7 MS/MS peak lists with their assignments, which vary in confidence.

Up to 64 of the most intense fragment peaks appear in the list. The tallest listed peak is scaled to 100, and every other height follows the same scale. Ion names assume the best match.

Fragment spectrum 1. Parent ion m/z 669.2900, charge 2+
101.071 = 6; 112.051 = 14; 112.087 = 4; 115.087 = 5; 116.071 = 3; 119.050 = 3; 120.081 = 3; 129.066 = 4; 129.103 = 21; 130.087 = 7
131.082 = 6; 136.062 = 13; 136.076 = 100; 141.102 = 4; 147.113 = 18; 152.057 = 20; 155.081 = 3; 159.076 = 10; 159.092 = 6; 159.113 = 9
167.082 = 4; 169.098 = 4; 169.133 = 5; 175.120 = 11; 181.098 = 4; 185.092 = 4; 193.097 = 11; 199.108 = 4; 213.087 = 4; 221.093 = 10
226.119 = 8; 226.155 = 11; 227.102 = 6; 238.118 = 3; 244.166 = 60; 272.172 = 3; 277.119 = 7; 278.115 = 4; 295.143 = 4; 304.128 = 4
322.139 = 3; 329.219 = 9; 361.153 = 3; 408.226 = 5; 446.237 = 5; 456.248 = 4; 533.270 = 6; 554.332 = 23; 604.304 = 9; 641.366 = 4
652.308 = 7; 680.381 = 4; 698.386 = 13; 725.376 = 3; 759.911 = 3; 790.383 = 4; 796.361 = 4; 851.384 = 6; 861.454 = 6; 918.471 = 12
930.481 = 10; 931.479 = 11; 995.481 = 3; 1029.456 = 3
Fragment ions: Imm-Q 101.071, y1-H2O 129.103, y1-NH3 130.087, a2 131.082, Imm-Y 136.076, y1 147.113, b2 159.076, internal GYG 278.115, b3-H2O 304.128, b3 322.139, y3-H3PO4 329.219, b4-H2O 361.153, y5-H3PO4 554.332, y6-H3PO4 641.366, y5 652.308, y7-H3PO4 698.386, y7 796.361, y8-H3PO4 861.454, y9-H3PO4 918.471
Sequences that fit:
  TGYGYGSPQS[Phospho]LK 99%
Backbone bonds with an ion: 5 of 11
Protein match: 1-phosphatidylinositol-4-phosphate 5-kinase (mss4, Q7S575)
Organism: Neurospora crassa

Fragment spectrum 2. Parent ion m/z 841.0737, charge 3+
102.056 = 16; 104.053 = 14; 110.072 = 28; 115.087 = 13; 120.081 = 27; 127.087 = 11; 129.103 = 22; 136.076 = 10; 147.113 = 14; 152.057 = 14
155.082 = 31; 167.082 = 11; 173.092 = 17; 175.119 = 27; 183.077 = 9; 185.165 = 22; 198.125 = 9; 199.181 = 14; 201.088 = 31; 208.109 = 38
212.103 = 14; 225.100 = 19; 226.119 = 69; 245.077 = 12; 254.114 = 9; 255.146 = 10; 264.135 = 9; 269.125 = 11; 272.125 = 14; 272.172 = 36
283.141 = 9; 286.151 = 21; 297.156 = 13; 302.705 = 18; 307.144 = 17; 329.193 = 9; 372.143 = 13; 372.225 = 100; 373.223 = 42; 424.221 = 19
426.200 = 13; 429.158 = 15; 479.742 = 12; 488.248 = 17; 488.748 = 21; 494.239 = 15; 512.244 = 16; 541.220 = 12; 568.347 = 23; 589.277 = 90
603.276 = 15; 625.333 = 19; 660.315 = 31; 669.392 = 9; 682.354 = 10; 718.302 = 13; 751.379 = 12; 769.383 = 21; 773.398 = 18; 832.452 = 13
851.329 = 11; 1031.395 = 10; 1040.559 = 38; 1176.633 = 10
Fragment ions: Imm-H 110.072, y1-H2O 129.103, Imm-Y 136.076, y1 147.113, b2 225.100, y3 372.225, b5-H2O 494.239, b5 512.244, y5 568.347, b6 625.333, y6 669.392, b7 682.354, b8-H2O 751.379, b8 769.383, y7 832.452, y11 1176.633
Sequences that fit:
  HSSSIIGSSS[Phospho]PPQSGSIYTPVPQK 75%
  HSSSIIGSS[Phospho]SPPQSGSIYTPVPQK 15%
  something unlisted 10%
Protein match: Uncharacterized protein (NCU01597, Q1K563)
Organism: Neurospora crassa

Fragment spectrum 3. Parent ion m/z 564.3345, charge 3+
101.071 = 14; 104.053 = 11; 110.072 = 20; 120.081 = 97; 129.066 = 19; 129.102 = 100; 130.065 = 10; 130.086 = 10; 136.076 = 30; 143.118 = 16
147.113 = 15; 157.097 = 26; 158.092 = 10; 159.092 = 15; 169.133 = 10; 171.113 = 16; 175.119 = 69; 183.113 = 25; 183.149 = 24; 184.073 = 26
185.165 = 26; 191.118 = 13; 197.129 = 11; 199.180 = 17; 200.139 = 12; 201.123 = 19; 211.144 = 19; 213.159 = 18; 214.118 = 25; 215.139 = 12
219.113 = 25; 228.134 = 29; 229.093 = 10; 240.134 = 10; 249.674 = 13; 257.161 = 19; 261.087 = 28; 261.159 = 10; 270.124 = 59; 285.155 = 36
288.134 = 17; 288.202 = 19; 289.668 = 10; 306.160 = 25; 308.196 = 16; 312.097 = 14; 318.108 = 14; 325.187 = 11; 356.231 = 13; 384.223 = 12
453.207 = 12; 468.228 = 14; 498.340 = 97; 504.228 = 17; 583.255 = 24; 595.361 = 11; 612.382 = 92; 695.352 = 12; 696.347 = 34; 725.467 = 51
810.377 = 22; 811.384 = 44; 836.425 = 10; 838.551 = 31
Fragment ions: Imm-Q 101.071, a2 129.102, b2 157.097, y1-NH3 158.092, y1 175.119, b3 214.118, internal VGA 228.134, internal GNG 229.093, y4^2 249.674, a4 257.161, b4 285.155, y2 288.202, internal LNP 325.187, a5 356.231, b5 384.223, y4 498.340, y5-NH3 595.361, y5 612.382, y6 725.467, b10-NH3 836.425, y7 838.551
Sequences that fit:
  GVGAVLGNGQLLNPILR 99%
Backbone bonds with an ion: 10 of 16
Protein match: Dolichyl-diphosphooligosaccharide--protein glycosyltransferase subunit WBP1 (NCU00669, Q7SHY4)
Organism: Neurospora crassa

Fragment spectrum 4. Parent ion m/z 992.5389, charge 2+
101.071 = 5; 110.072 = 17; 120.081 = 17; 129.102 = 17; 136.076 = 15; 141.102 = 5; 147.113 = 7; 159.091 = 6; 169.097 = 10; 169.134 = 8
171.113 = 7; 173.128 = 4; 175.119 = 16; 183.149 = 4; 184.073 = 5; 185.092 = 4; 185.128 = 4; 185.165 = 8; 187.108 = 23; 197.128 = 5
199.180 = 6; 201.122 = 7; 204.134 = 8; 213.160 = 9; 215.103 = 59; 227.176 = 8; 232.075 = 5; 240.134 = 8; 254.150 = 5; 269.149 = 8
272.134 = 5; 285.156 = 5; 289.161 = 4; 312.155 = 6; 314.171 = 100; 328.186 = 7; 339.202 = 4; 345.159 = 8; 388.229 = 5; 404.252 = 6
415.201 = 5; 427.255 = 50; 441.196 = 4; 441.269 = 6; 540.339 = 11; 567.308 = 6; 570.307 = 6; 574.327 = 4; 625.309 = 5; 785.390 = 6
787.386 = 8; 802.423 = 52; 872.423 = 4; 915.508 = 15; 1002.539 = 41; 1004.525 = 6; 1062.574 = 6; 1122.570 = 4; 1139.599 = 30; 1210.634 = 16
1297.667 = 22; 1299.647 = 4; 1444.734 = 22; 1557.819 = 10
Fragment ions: Imm-H 110.072, Imm-F 120.081, internal SL-CO 173.128, y1 175.119, internal VL-CO 185.165, a2 187.108, internal LL-CO 199.180, internal SL 201.122, internal VL 213.160, b2 215.103, internal LL 227.176, y2-NH3 272.134, y2 289.161, b3 314.171, y3 388.229, internal PMSV 415.201, b4 427.255, b5 540.339, y10^2 570.307, y5 574.327, y7-NH3 785.390, y7 802.423, y8 915.508, y9 1002.539, y10-NH3 1122.570, y10 1139.599, y11 1210.634, y12 1297.667, y13 1444.734, y14 1557.819
Sequences that fit:
  DVVLLFSAHSLPMSVVNR 99%
Backbone bonds with an ion: 14 of 17
Protein match: Ferrochelatase (NCU08291, Q7SA94)
Organism: Neurospora crassa

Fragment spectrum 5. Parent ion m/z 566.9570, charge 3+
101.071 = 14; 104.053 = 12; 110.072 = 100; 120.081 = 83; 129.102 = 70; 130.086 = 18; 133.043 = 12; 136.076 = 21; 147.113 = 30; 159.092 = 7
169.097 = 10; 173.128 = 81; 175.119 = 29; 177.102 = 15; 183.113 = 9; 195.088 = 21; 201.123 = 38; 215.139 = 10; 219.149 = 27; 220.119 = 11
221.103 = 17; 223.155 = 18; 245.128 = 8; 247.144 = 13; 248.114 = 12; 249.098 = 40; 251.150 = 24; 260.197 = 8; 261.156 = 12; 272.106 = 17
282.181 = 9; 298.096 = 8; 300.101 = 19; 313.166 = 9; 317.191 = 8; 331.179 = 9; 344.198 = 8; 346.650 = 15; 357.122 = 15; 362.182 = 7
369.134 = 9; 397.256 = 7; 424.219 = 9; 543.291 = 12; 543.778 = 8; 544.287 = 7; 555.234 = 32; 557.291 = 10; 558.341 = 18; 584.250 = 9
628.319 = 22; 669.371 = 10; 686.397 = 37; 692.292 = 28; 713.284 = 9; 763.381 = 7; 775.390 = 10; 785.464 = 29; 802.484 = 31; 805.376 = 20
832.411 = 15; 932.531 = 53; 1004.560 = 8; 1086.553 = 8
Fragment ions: a1 101.071, Imm-H 110.072, Imm-F 120.081, Imm-C(cam) 133.043, Imm-Y 136.076, y1 175.119, b2-H2O 248.114, b2-NH3 249.098, internal PAI 282.181, y5^2 346.650, y9^2 543.778, y4 555.234, y5 692.292, b7-H2O 763.381, y6 805.376, y9 1086.553
Sequences that fit:
  QHVFTPAILHGYC[Carbamidomethyl]R 90%
Backbone bonds with an ion: 5 of 13
Protein match: Putative gamma-glutamylcyclotransferase (NCU01381, Q1K702)
Organism: Neurospora crassa

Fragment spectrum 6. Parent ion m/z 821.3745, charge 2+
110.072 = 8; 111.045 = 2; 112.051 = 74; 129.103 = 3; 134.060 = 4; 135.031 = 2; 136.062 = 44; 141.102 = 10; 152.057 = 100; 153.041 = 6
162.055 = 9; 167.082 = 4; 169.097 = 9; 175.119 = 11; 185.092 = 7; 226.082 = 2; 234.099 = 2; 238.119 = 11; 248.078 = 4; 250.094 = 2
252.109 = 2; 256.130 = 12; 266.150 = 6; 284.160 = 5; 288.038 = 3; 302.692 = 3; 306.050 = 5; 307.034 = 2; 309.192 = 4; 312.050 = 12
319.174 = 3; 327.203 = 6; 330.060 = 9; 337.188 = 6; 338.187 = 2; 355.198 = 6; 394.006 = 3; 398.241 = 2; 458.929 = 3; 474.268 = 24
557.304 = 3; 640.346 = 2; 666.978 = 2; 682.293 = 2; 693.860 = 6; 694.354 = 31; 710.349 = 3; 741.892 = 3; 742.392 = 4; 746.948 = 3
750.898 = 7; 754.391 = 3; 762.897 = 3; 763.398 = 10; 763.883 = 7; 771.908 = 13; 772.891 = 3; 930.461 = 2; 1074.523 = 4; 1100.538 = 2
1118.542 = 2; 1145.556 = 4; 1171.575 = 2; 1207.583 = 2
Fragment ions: a2 141.102, b2 169.097, y1 175.119, b3-H2O 238.119, b3 256.130, a4 327.203, b4-H2O 337.188, b4 355.198, y4 474.268, y5-H3PO4 557.304, y11-H3PO4 1118.542
Sequences that fit:
  APSVAGSNTTTT[Phospho]PTTR 65%
  APSVAGS[Phospho]NTTTTPTTR 5%
  APSVAGSNTT[Phospho]TTPTTR 5%
  something unlisted 25%

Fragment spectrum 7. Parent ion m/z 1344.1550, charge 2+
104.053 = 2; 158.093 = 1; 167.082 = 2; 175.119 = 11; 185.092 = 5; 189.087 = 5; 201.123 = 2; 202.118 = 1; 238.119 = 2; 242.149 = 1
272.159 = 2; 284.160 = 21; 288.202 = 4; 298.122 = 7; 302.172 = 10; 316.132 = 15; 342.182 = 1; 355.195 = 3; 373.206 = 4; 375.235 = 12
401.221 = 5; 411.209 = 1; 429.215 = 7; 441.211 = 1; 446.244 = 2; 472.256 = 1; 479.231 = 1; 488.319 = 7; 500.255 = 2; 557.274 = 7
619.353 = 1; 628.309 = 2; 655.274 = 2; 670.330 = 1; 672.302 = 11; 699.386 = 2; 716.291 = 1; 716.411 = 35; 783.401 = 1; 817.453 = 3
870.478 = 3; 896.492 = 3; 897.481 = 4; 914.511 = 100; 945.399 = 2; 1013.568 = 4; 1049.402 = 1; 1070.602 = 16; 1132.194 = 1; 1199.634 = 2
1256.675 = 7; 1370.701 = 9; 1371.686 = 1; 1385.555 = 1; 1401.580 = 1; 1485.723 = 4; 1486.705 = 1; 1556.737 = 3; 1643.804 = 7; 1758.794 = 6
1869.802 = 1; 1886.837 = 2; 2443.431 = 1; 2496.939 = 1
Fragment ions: Imm-M 104.053, y1-NH3 158.093, internal PS-H2O 167.082, y1 175.119, internal PS 185.092, b2 189.087, internal SL 201.123, internal LQ 242.149, internal SLA 272.159, b3-H2O 284.160, y2 288.202, internal PSM-H2O 298.122, b3 302.172, internal PSM 316.132, internal PML 342.182, b4-H2O 355.195, b4 373.206, y3 375.235, internal PSML 429.215, y4 488.319, internal PSMLQ 557.274, y5 619.353, b7-H2O 670.330, internal PSMLQD 672.302, y6-NH3 699.386, y6 716.411, b8-H2O 783.401, y7 817.453, y8-H2O 896.492, y8-NH3 897.481, y8 914.511, y9 1013.568, y10 1070.602, y11 1199.634, y12 1256.675, y13 1370.701, y14 1485.723, y16 1643.804
Sequences that fit:
  TSLAPSMLQDSADNGEGVPTPMLSIR 99%
Backbone bonds with an ion: 18 of 25
Protein match: Fatty acid synthase subunit beta (cel-2, V5IMJ4)
Organism: Neurospora crassa

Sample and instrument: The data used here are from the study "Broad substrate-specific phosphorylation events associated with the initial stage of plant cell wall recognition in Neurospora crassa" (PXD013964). In terms of species, the sample is from Neurospora crassa. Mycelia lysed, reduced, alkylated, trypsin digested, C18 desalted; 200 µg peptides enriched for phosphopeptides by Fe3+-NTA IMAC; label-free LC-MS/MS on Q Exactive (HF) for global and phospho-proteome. Enzyme used for proteolysis: trypsin.